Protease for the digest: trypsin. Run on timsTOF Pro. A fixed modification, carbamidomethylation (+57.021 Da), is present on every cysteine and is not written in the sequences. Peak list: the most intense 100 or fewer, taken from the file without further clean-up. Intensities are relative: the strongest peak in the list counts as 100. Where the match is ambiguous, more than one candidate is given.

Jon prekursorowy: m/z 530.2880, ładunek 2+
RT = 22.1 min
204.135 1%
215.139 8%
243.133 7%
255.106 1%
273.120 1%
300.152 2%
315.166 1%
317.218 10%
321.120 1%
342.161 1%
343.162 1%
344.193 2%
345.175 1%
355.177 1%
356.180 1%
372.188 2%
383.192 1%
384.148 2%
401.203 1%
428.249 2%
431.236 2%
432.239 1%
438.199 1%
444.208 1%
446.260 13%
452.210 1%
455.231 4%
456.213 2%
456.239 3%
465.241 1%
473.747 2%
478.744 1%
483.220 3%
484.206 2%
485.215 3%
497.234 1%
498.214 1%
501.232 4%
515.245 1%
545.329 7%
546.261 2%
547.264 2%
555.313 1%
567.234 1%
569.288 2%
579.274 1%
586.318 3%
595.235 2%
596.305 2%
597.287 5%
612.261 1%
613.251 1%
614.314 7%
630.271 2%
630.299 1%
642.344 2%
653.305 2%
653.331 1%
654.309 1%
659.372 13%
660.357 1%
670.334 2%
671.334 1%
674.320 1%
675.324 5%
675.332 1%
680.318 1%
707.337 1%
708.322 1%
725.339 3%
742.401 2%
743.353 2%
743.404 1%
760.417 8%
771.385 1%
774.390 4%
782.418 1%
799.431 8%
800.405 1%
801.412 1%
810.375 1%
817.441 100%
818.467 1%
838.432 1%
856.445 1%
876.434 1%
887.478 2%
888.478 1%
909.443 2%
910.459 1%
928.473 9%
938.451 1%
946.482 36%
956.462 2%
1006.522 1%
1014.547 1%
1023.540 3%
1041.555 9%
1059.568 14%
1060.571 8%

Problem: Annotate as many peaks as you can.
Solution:
| m/z | ion |
|---|---|
| 204.135 | y2 |
| 317.218 | y3 |
| 446.260 | y4 |
| 545.329 | y5 |
| 659.372 | y6 |
| 760.417 | y7 |
| 817.441 | y8 |
| 946.482 | y9 |
| 473.747 | y9++ |
| 243.133 | b2 |
| 300.152 | b3 |
| 401.203 | b4 |
| 515.245 | b5 |
| 614.314 | b6 |
| 743.353 | b7 |
| 856.445 | b8 |
| 428.249 | y4-H2O |
| 642.344 | y6-NH3 |
| 799.431 | y8-H2O |
| 928.473 | y9-H2O |
| 383.192 | b4-H2O |
| 497.234 | b5-H2O |
| 498.214 | b5-NH3 |
| 596.305 | b6-H2O |
| 597.287 | b6-NH3 |
| 725.339 | b7-H2O |
| 838.432 | b8-H2O |
| 215.139 | a2 |
| 586.318 | a6 |
| 1059.568 | parent |
| 255.106 | int GTN-H2O |
| 273.120 | int GTN |
| 315.166 | int TNV |
| 343.162 | int NVE |
| 372.188 | int GTNV |
| 444.208 | int TNVE |
| 1060.571 | parent 13C |

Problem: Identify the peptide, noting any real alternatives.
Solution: LEGTNVELGK
Reliability: 0.99

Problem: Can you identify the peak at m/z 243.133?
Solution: The identity of the m/z 243.133 peak is b2: the first 2 residues (LE), charge 1+.